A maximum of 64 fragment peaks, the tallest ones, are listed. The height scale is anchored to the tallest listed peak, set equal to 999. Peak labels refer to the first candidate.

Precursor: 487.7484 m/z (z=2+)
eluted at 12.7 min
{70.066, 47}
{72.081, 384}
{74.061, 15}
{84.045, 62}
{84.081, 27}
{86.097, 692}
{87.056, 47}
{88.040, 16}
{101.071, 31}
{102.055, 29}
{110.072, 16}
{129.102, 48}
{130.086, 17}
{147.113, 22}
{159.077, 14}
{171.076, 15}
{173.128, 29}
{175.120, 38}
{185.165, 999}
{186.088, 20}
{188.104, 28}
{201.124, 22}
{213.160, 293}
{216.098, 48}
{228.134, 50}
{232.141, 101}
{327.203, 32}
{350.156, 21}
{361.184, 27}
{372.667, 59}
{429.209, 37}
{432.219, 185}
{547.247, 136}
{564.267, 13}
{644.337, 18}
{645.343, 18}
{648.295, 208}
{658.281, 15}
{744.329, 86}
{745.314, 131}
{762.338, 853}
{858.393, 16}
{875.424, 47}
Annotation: 175.120 is y1; 232.141 is y2; 361.184 is y3; 432.219 is y4; 547.247 is y5; 648.295 is y6; 762.338 is y7; 213.160 is b2; 327.203 is b3; 744.329 is y7-H2O; 745.314 is y7-NH3; 372.667 is y7-H2O^2; 185.165 is a2; 188.104 is internal NT-CO; 216.098 is internal NT; 72.081 is V immonium; 74.061 is T immonium; 84.045 is E-H2O immonium; 86.097 is L/I immonium; 87.056 is N immonium; 88.040 is D immonium; 102.055 is E immonium
Match: IVNTDAEGR, probability 95%
Molecular formula: C39H67N13O16
Error: -0.6 ppm
Share of listed intensity explained: 89%
Precursor neutral mass: 973.482 Da

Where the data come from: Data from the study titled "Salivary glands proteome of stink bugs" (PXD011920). Sample conditions: material: salivary glands (mature females); extract: soluble protein, trypsin digest. Enzyme: trypsin. Tandem mass spectra were obtained on Q Exactive Plus.